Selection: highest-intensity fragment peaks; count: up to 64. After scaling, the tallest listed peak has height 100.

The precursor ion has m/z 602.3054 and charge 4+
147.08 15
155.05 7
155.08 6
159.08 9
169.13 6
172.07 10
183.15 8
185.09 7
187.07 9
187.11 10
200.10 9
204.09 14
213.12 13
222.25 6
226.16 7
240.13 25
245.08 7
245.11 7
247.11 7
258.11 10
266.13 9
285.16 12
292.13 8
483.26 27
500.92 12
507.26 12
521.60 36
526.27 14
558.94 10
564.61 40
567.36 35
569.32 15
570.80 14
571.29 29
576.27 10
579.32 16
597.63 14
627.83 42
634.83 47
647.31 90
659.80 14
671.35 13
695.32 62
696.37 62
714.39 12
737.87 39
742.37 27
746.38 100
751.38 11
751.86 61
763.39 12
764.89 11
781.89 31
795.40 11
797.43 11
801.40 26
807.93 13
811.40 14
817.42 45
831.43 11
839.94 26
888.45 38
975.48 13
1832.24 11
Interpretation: GNIKEKAAAQEQYSAAVARGESAG
Match probability: 0.90
Alternative assignments: -
Precursor mass error: -0.4 ppm
Intensity explained: 30%
Bonds covered: 11 of 23
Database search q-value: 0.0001
Protein's organism: Bos taurus
Observed mass: 2405.192 Da
Order not shown by the fragments: G1-N2, K4-E11, R19-S22, A23-G24
Ion assignments: y2 147.08; b2-NH3 155.05; b2 172.07; b3 285.16; b11++ 570.80; y6 576.27; b12++ 634.83; y7 647.31; y8 746.38; b15++ 795.40; y9 817.42; y10 888.45; y11 975.48

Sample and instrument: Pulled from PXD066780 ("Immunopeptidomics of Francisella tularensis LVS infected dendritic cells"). The study identifies MHC class II peptides from Francisella tularensis presented by mouse bone marrow-derived dendritic cells infected with the LVS strain or its dsbA deletion mutant, with lipopolysaccharide-stimulated uninfected cells as controls. It also compares the proteomes of in vitro cultured LVS and LVS dsbA mutant bacteria by label-free quantitation. Protease treatment was omitted before the peptides were measured. The instrument used was Q Exactive.